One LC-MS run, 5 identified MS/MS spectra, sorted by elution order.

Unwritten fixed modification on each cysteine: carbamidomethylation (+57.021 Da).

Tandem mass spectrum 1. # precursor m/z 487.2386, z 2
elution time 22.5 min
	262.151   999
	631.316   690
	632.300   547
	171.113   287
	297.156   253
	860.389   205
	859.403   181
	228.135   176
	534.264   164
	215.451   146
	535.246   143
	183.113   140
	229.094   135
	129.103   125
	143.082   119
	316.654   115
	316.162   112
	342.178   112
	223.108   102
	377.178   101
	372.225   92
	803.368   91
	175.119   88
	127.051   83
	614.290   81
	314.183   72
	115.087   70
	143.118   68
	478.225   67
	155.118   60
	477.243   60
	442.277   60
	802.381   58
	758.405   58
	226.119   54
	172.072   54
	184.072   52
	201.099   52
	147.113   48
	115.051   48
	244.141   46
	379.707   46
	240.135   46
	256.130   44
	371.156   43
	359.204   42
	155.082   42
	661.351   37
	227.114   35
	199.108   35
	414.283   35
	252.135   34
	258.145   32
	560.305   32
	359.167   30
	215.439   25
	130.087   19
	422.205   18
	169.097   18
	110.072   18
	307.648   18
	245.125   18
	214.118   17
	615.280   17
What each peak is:
* 175.119 = y1 +R
* 262.151 = y2 +S
* 377.178 = y3 +N(deam)
* 478.225 = y4 +T
* 535.246 = y5 +G
* 632.300 = y6 +P
* 316.654 = y6^2+
* 803.368 = y8 +GN
* 860.389 = y9 +G
* 171.113 = b2 +LG
* 228.135 = b3 +G
* 342.178 = b4 +N
* 244.141 = y2-18
* 245.125 = y2-17
* 359.167 = y3-18
* 614.290 = y6-18
* 615.280 = y6-17
* 307.648 = y6-18^2+
* 422.205 = b5-17
* 143.118 = a2
* 314.183 = a4
* 115.051 = internal-GG
* 155.082 = internal-PG
* 172.072 = internal-GN
* 229.094 = internal-GGN
* 256.130 = internal-PGT
* 371.156 = internal-PGTN(deam)
Potential peptides: {"LGGNPGTN(deam)SR": "99%"}
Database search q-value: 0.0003
Source protein: SWI/SNF-related matrix-associated actin-dependent regulator of chromatin subfamily E member 1 (SMARCE1, Q969G3)
Order not fixed by the main ion series: none

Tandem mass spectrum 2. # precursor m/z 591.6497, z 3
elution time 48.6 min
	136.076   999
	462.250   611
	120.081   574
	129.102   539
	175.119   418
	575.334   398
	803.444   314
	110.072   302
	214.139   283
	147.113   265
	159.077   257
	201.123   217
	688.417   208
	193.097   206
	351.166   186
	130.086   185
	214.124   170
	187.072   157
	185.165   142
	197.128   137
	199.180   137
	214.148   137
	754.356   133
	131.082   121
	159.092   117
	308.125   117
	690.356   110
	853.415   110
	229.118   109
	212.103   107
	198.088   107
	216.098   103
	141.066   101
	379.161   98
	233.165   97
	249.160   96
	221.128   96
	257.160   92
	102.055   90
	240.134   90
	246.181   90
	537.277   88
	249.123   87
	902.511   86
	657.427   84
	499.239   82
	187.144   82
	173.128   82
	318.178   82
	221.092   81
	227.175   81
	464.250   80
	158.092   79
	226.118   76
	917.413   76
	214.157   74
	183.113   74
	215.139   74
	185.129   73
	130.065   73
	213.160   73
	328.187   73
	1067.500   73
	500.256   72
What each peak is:
* 175.119 = y1 +R
* 462.250 = y4 +GMV
* 575.334 = y5 +I
* 688.417 = y6 +L
* 803.444 = y7 +D
* 902.511 = y8 +V
* 257.160 = b2 +QK
* 158.092 = y1-17
* 240.134 = b2-17
* 120.081 = b2-18^2+
* 1067.500 = b10-17
* 328.187 = internal-VDL
* 102.055 = Imm-E
Potential peptides: {"QKGQIEGEVDLIGMVR isolated at M+1": "90%"}
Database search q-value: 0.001
Source protein: Surfeit locus protein 1 (SURF1, Q15526)
Order not fixed by the main ion series: Q1-K2, G3-E8, G13-V15

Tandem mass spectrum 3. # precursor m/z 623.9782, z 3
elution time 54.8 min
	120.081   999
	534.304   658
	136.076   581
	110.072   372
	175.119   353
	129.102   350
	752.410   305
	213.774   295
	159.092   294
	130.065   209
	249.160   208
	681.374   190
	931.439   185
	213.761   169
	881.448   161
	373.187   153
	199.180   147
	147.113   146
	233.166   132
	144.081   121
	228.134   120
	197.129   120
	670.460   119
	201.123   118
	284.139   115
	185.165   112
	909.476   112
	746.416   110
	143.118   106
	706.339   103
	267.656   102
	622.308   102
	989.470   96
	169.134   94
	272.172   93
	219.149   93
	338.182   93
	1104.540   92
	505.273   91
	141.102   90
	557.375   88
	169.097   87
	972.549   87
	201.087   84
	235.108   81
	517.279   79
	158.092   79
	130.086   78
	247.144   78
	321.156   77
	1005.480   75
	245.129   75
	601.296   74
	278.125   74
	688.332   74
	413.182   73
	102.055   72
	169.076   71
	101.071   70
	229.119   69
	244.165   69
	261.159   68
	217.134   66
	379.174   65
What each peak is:
* 175.119 = y1 +R
* 338.182 = y2 +Y
* 534.304 = y4 +PV
* 267.656 = y4^2+
* 681.374 = y5 +F
* 752.410 = y6 +A
* 881.448 = y7 +E
* 706.339 = b6
* 989.470 = b8 +PW
* 158.092 = y1-17
* 321.156 = y2-17
* 517.279 = y4-17
* 373.187 = b3-18
* 601.296 = b5-18
* 688.332 = b6-18
* 169.134 = internal-PV-28
* 197.129 = internal-PV
* 201.087 = internal-EA
* 201.123 = internal-DL-28
* 217.134 = internal-FP-28
* 229.119 = internal-DL
* 245.129 = internal-FP
* 284.139 = internal-PW
* 413.182 = internal-PWE
* 102.055 = Imm-E
* 120.081 = Imm-F
* 136.076 = Imm-Y
* 159.092 = Imm-W
Potential peptides: {"KFDLN(deam)SPWEAFPVYR": "90%"}
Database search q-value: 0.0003
Source protein: NADH dehydrogenase [ubiquinone] iron-sulfur protein 3, mitochondrial (NDUFS3, O75489)
Order not fixed by the main ion series: K1-S6, P7-W8, P12-V13

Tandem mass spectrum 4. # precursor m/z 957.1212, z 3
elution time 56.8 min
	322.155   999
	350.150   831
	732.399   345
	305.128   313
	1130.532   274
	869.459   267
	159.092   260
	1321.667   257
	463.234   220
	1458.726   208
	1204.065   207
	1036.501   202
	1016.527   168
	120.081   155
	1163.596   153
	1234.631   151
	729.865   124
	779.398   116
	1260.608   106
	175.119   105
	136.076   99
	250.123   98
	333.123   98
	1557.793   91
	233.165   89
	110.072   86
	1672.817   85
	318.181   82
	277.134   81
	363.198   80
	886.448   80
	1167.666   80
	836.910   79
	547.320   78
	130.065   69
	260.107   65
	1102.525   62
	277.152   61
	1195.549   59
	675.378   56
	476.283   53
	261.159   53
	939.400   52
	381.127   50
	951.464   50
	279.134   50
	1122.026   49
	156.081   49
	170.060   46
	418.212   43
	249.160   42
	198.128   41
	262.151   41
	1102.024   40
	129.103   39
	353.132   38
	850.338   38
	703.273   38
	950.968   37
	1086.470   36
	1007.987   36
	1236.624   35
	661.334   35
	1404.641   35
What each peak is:
* 261.159 = y2 +NK
* 675.378 = y6
* 732.399 = y7 +G
* 869.459 = y8 +H
* 1016.527 = y9 +F
* 1163.596 = y10 +F
* 1234.631 = y11 +A
* 1458.726 = y13 +H(ox)A
* 729.865 = y13^2+
* 1557.793 = y14 +V
* 779.398 = y14^2+
* 1672.817 = y15 +D
* 836.910 = y15^2+
* 886.448 = y16^2+ +V
* 950.968 = y17^2+ +E
* 1007.987 = y18^2+ +N
* 1036.501 = y19^2+ +G
* 1102.024 = y20^2+ +M
* 1130.532 = y21^2+ +G
* 1204.065 = y22^2+ +F
* 1260.608 = y23^2+ +L
* 350.150 = b2 +WY
* 463.234 = b3 +L
* 129.103 = y1-18
* 1122.026 = y21-17^2+
* 1195.549 = y22-17^2+
* 322.155 = a2
* 951.464 = p-17^3+
* 318.181 = internal-LFG
* 110.072 = Imm-H
* 120.081 = Imm-F
* 136.076 = Imm-Y
* 159.092 = Imm-W
* 1102.525 = y20^2+ iso1
Potential peptides: {"WYLFGMGNEVDVH(ox)AAFFHGQ(deam)ALTNK": "99%"}
Source protein: Ceruloplasmin (CP, P00450)
Order not fixed by the main ion series: W1-Y2, H13-A14, Q20-T23, N24-K25

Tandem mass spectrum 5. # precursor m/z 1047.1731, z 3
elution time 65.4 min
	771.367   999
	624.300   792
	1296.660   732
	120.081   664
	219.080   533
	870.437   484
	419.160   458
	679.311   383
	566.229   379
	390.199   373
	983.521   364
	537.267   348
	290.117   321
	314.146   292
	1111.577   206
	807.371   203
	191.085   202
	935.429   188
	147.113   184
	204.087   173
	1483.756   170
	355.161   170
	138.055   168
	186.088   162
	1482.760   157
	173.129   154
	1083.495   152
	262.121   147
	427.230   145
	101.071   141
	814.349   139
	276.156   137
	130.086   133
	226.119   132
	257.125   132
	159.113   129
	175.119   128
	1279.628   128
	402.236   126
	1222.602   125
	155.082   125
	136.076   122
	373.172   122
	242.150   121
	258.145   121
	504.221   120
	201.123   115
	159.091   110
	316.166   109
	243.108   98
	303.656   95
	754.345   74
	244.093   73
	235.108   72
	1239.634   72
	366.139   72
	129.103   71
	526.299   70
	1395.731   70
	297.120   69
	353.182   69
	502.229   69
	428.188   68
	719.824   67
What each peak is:
* 147.113 = y1 +K
* 276.156 = y2 +E
* 390.199 = y3 +N
* 537.267 = y4 +F
* 624.300 = y5 +S
* 771.367 = y6 +F
* 870.437 = y7 +V
* 983.521 = y8 +L
* 1111.577 = y9 +Q
* 1239.634 = y10 +Q
* 1296.660 = y11 +G
* 1395.731 = y12 +V
* 1482.760 = y13 +S
* 219.080 = b2 +M(ox)A
* 290.117 = b3 +A
* 419.160 = b4 +E
* 566.229 = b5 +F
* 679.311 = b6 +I
* 807.371 = b7 +Q
* 935.429 = b8 +Q
* 129.103 = y1-18
* 130.086 = y1-17
* 258.145 = y2-18
* 373.172 = y3-17
* 754.345 = y6-17
* 1222.602 = y10-17
* 1279.628 = y11-17
* 155.082 = b2-64
* 226.119 = b3-64
* 355.161 = b4-64
* 502.229 = b5-64
* 191.085 = a2
* 262.121 = a3
* 186.088 = internal-GQ
* 235.108 = internal-FS
* 242.150 = internal-IQ
* 243.108 = internal-NQ
* 244.093 = internal-NE
* 257.125 = internal-QQ
* 314.146 = internal-NQA
* 427.230 = internal-GQQL
* 428.188 = internal-NNQA
* 504.221 = internal-QFNN
* 101.071 = Imm-Q
* 120.081 = Imm-F
* 1483.756 = y13 iso1
Potential peptides: {"M(ox)AAEFIQQFNNQAFSVGQQLVFSFNEK isolated at M+1": "99%"}
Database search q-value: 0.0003
Source protein: Vesicle-fusing ATPase (NSF, P46459)
Order not fixed by the main ion series: M1-A2, F9-F14

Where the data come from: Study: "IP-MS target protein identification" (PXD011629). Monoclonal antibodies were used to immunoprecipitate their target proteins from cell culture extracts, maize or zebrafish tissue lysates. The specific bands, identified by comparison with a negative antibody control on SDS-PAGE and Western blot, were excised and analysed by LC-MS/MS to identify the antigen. Sample conditions: material: SDS-PAGE gel band of immunoprecipitate; treatment: immunoprecipitation with monoclonal antibody; extract: antibody pull-down, in-gel digest. Proteins were proteolysed with trypsin. Precursors were fragmented using HCD.